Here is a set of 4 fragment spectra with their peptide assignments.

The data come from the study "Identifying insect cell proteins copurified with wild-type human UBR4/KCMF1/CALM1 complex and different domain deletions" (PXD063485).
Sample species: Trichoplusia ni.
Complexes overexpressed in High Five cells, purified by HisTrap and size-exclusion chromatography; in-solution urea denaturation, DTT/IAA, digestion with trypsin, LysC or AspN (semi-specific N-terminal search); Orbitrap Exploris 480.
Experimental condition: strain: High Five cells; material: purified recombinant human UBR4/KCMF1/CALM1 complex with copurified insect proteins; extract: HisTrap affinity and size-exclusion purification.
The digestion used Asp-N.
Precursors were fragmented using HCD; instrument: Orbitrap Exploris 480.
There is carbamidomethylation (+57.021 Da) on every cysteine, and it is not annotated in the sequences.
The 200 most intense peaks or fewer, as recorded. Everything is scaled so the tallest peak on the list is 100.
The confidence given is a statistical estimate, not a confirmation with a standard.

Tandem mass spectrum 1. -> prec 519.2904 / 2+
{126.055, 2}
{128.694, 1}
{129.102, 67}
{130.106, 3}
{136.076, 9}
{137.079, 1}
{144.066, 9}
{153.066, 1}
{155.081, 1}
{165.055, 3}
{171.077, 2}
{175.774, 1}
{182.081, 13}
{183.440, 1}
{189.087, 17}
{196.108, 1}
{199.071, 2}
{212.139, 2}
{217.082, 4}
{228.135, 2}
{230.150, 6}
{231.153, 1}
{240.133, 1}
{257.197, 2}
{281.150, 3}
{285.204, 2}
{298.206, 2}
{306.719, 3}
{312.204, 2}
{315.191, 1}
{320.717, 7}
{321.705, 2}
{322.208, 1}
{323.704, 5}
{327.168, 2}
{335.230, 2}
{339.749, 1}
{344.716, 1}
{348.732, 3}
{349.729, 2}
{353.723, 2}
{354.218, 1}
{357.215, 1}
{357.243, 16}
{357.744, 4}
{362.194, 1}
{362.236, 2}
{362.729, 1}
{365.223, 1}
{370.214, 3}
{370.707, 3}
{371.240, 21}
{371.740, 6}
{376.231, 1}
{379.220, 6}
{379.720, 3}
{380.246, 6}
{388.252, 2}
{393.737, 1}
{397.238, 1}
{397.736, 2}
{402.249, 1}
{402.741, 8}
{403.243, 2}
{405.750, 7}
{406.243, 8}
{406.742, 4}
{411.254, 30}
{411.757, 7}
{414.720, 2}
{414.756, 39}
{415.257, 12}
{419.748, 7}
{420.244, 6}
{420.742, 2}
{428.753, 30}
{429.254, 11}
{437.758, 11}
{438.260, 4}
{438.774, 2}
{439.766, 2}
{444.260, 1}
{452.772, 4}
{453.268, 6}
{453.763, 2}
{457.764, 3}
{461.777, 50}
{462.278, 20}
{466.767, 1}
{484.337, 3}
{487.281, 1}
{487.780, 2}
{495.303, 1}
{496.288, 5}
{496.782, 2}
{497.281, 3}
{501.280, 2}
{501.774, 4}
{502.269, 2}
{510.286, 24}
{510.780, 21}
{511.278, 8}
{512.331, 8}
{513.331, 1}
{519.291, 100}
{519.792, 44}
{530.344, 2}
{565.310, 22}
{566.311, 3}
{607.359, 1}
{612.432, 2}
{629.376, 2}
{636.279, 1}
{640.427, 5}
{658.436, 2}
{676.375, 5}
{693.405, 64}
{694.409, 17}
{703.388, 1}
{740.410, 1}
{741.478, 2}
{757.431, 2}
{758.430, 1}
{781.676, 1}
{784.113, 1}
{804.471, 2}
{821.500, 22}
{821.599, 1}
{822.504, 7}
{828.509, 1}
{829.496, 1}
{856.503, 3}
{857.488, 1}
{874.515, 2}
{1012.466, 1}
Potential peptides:
1. DTKKRQVY (prob. 99%)
Modifications: none; Matched intensity: 64%
Peak labels: 136.076 Y immonium; 137.079 Y immonium M+1; 182.081 y1; 189.087 a2; 199.071 b2-H2O; 212.139 int(TK-H2O); 217.082 b2; 228.135 b4-H2O²⁺; 230.150 int(TK); 231.153 int(TK) M+1; 257.197 int(KK); 281.150 y2; 285.204 int(KR); 315.191 b5²⁺; 327.168 b3-H2O; 370.214 b6-H2O²⁺; 370.707 b6-NH3²⁺; 379.220 b6²⁺; 379.720 b6²⁺ M+1; 402.741 y6-NH3²⁺; 403.243 y6-NH3²⁺ M+1; 411.254 y6²⁺; 411.757 y6²⁺ M+1; 419.748 b7-H2O²⁺; 420.244 b7-NH3²⁺; 420.742 b7-NH3²⁺ M+1; 428.753 b7²⁺; 429.254 b7²⁺ M+1; 452.772 y7-H2O²⁺; 453.268 y7-NH3²⁺; 461.777 y7²⁺; 462.278 y7²⁺ M+1; 510.286 p-H2O²⁺; 510.780 p-NH3²⁺; 511.278 p-NH3²⁺ M+1; 512.331 int(KRQV); 513.331 int(KRQV) M+1; 519.291 p²⁺; 519.792 p²⁺ M+1; 565.310 y4; 566.311 y4 M+1; 629.376 b5; 676.375 y5-NH3; 693.405 y5; 694.409 y5 M+1; 740.410 b6-NH3; 757.431 b6; 758.430 b6 M+1; 804.471 y6-NH3; 821.500 y6; 822.504 y6 M+1; 828.509 a7; 856.503 b7

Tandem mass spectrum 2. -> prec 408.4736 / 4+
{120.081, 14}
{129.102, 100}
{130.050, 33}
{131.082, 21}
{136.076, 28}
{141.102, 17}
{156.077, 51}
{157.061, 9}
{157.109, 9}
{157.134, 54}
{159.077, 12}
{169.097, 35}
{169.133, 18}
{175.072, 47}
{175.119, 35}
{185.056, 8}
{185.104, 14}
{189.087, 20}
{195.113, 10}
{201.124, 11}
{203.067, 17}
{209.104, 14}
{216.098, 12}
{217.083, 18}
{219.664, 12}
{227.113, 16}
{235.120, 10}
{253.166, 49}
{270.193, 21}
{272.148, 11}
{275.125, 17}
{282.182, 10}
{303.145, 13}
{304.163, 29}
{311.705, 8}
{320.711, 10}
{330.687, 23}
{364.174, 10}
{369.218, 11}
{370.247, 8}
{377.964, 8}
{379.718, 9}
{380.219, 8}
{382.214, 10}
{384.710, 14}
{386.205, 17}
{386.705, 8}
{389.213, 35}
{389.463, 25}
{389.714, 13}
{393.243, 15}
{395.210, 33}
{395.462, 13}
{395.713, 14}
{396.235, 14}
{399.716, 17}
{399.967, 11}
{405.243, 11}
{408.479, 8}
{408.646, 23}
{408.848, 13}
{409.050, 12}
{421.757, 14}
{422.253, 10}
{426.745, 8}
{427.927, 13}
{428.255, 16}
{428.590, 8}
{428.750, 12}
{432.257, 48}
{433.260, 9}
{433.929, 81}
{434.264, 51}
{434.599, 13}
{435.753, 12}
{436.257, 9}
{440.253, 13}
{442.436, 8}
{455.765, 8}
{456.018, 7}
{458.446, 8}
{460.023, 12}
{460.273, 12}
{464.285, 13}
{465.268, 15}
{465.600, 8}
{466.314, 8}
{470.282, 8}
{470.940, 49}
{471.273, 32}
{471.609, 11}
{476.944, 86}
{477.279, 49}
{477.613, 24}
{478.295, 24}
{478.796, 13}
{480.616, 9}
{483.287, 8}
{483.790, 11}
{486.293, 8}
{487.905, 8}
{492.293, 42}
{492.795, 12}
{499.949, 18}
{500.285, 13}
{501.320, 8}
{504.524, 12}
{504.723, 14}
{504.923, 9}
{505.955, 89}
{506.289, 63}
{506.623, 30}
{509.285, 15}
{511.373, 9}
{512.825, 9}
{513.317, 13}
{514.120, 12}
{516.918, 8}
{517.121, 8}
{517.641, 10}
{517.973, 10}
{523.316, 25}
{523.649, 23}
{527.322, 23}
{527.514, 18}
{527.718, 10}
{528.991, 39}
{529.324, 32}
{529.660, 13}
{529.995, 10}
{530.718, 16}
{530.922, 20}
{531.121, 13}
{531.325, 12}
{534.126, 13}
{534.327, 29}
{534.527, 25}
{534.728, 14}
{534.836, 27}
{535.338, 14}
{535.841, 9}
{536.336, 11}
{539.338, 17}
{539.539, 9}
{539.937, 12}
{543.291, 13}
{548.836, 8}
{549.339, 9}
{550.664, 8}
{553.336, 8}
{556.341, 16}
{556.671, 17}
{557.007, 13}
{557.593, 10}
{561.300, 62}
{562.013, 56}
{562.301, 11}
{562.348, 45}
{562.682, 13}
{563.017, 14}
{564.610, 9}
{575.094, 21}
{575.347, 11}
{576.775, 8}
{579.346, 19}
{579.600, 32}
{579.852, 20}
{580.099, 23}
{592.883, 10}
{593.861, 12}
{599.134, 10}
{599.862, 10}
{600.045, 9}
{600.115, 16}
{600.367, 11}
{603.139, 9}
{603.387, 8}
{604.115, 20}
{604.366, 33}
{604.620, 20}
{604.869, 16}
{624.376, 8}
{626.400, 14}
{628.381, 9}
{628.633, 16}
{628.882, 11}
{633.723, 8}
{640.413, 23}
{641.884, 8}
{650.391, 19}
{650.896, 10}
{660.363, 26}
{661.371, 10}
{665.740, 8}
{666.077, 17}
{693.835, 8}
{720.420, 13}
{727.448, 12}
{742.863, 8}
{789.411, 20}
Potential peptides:
1. DSELRLKEVEKER (prob. 99%)
Modifications: none; Matched intensity: 27%
Peak labels: 157.109 y1-H2O; 175.072 a2; 175.119 y1; 185.056 b2-H2O; 203.067 b2; 272.148 y4-H2O²⁺; 304.163 y2; 330.687 y5²⁺; 379.718 y12⁴⁺; 386.205 y6-H2O²⁺; 386.705 y6-H2O²⁺ M+1; 395.210 y6²⁺; 395.713 y6²⁺ M+1; 396.235 y9³⁺; 432.257 y3; 433.260 y3 M+1; 433.929 y10³⁺; 434.264 y10³⁺ M+1; 434.599 y10³⁺ M+2; 476.944 y11³⁺; 477.279 y11³⁺ M+1; 477.613 y11³⁺ M+2; 505.955 y12³⁺; 506.289 y12³⁺ M+1; 506.623 y12³⁺ M+2; 511.373 int(LRLK); 543.291 y4-H2O; 561.300 y4; 562.301 y4 M+1; 641.884 y10-NH3²⁺; 650.391 y10²⁺; 650.896 y10²⁺ M+1; 660.363 y5; 661.371 y5 M+1; 789.411 y6

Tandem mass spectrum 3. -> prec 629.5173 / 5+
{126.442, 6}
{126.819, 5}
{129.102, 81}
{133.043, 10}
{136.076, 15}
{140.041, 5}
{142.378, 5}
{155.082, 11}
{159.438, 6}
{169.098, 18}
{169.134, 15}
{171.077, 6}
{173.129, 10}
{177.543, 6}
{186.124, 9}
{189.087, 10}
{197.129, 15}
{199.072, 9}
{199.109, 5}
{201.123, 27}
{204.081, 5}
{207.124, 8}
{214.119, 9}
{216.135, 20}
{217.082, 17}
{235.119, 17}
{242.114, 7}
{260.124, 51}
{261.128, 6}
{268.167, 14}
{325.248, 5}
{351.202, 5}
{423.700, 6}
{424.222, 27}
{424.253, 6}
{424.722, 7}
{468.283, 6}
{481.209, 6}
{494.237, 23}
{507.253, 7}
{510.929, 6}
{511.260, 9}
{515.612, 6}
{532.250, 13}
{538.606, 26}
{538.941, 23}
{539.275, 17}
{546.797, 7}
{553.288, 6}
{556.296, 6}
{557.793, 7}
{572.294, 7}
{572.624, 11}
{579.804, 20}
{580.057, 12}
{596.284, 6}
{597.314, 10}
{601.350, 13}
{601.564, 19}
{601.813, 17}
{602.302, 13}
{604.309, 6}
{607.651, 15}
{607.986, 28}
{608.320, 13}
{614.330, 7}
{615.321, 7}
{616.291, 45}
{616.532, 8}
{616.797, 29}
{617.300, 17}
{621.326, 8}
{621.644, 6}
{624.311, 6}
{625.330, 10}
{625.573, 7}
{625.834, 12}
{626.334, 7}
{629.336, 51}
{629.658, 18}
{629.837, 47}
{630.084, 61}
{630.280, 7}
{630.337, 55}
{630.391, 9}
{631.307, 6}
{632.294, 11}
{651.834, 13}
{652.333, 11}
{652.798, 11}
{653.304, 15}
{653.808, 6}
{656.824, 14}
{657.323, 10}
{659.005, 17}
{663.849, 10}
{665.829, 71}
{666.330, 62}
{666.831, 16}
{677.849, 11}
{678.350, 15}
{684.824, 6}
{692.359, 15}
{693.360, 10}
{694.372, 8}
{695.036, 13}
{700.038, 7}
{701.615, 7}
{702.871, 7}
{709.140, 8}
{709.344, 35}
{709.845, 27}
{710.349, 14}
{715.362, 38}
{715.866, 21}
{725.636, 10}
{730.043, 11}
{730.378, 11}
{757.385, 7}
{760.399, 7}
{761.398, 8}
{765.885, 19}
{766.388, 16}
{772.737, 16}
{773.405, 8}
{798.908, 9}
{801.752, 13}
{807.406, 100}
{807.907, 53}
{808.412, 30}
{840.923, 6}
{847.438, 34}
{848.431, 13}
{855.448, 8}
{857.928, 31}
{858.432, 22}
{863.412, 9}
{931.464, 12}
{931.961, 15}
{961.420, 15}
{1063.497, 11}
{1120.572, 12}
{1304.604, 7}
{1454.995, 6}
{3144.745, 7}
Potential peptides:
1. DTSKSESKAEPAVVTPVLNTKDGSAHPHPGS (prob. 90%)
Modifications: none; Matched intensity: 46%
Peak labels: 189.087 a2; 199.072 b2-H2O; 217.082 b2; 242.114 y3-H2O; 260.124 y3; 261.128 y3 M+1; 268.167 int(PAV); 423.700 y9²⁺; 424.253 int(PVLN); 468.283 int(PAVVT); 481.209 y10²⁺; 494.237 y5; 510.929 b15³⁺; 511.260 b15³⁺ M+1; 532.250 b10²⁺; 538.606 y16³⁺; 538.941 y16³⁺ M+1; 539.275 y16³⁺ M+2; 572.294 y17³⁺; 572.624 y17³⁺ M+1; 616.291 b12²⁺; 616.797 b12²⁺ M+1; 617.300 b12²⁺ M+2; 631.307 y6; 652.798 y13²⁺; 653.304 y13²⁺ M+1; 653.808 y13²⁺ M+2; 656.824 b13-H2O²⁺; 657.323 b13-H2O²⁺ M+1; 665.829 b13²⁺; 666.330 b13²⁺ M+1; 666.831 b13²⁺ M+2; 694.372 y21³⁺; 709.344 y14²⁺; 709.845 y14²⁺ M+1; 710.349 y14²⁺ M+2; 715.362 b14²⁺; 715.866 b14²⁺ M+1; 757.385 b15-NH3²⁺; 765.885 b15²⁺; 766.388 b15²⁺ M+1; 807.406 y16²⁺; 807.907 y16²⁺ M+1; 808.412 y16²⁺ M+2; 855.448 b17-NH3²⁺; 857.928 y17²⁺; 858.432 y17²⁺ M+1; 863.412 b8; 961.420 y10; 1063.497 b10; 1304.604 y13

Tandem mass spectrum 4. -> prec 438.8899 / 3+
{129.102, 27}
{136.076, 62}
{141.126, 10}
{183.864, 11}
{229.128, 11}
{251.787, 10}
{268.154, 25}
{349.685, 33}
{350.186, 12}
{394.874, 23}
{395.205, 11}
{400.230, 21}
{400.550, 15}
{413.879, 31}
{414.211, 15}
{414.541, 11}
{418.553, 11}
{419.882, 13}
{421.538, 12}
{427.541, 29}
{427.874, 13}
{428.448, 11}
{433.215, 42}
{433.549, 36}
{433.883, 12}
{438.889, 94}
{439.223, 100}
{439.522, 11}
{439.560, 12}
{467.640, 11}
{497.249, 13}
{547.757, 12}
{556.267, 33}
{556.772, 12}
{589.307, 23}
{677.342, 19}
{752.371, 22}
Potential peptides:
1. DRKYYDRNKG (prob. 90%)
Modifications: none; Matched intensity: 58%
Peak labels: 136.076 Y immonium; 229.128 y4-NH3²⁺; 400.230 b3; 400.550 y9³⁺; 433.215 p-NH3³⁺; 433.549 p-NH3³⁺ M+1; 433.883 p-NH3³⁺ M+2; 438.889 p³⁺; 439.223 p³⁺ M+1; 439.560 p³⁺ M+2; 547.757 b8-NH3²⁺; 556.267 b8²⁺; 556.772 b8²⁺ M+1; 589.307 y5; 752.371 y6